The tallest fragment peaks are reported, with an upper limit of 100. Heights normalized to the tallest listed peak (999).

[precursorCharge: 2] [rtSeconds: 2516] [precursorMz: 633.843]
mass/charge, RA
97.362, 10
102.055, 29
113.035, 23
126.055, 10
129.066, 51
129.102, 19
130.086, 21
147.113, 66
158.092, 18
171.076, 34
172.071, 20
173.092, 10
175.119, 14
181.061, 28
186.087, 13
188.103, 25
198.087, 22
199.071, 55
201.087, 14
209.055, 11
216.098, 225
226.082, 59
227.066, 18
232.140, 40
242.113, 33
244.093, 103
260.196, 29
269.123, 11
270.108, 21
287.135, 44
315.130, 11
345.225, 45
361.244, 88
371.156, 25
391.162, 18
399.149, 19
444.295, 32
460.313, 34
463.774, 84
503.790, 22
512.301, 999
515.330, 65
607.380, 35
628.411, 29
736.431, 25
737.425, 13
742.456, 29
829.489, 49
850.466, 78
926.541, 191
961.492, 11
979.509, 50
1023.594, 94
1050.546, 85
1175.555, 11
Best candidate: ENPPSNLAVIGR, 99%
PTMs: none
Formula: C54H91N17O18
Explained intensity: 67%
Cleavages seen: 10 of 11
Protein match: UTP--glucose-1-phosphate uridylyltransferase (Pden_2297, A1B4E4)
Residues: 196-207
Protein's organism: Paracoccus denitrificans
Residues the ladder does not order: E1-N2
What each peak is: 102.055 a1, 158.092 y1-NH3, 175.119 y1, 216.098 a2, 226.082 b2-H2O, 227.066 b2-NH3, 232.140 y2, 244.093 b2, 345.225 y3, 444.295 y4, 463.774 y9 2+, 503.790 y10-NH3 2+, 512.301 y10 2+, 515.330 y5, 628.411 y6, 742.456 y7, 829.489 y8, 926.541 y9, 1023.594 y10
Further peaks fit a co-eluting peptide: TNAENEFVTIK [z=2] - 147.113 y1, 260.196 y2, 287.135 b3, 361.244 y3, 460.313 y4, 607.380 y5, 850.466 y7, 979.509 y8, 1050.546 y9

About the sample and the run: Sample from Paracoccus denitrificans SD1. Sample conditions: material: cells. Protease: trypsin. Precursors were fragmented using HCD; instrument: Orbitrap Exploris 480.